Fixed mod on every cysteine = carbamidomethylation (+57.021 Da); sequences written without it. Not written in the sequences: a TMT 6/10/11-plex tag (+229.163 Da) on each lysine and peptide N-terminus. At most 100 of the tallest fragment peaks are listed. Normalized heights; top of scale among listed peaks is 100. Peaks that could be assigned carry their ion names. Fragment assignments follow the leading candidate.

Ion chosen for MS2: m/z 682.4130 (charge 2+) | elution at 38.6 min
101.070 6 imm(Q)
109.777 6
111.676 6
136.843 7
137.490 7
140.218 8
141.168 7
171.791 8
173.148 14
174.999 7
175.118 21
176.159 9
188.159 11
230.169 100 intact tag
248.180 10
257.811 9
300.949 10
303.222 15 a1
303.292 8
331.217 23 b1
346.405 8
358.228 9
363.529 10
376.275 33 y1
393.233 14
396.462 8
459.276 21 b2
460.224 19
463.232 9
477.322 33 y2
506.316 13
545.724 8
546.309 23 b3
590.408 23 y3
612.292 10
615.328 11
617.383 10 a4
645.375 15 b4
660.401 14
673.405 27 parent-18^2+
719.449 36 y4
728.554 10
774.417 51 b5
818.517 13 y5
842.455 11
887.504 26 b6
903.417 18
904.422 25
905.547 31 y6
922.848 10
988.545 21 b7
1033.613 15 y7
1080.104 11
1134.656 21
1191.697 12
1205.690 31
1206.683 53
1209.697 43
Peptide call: TQSVEITK
Posterior probability: 99%
Modifications: only the fixed ones
Explained intensity: 50%
From protein: CD2 associated protein (CD2AP, A0ABI7XTI8)
Position in protein: 325-332
Organism: Felis catus
Neutral mass: 1362.811 Da
Residues whose order the peaks leave open: none

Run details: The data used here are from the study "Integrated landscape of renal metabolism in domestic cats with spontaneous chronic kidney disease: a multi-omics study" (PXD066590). The sample is from Felis catus. The sample: material: kidney cortex. The peptides result from digestion with trypsin. MS/MS acquired on Orbitrap Fusion Lumos.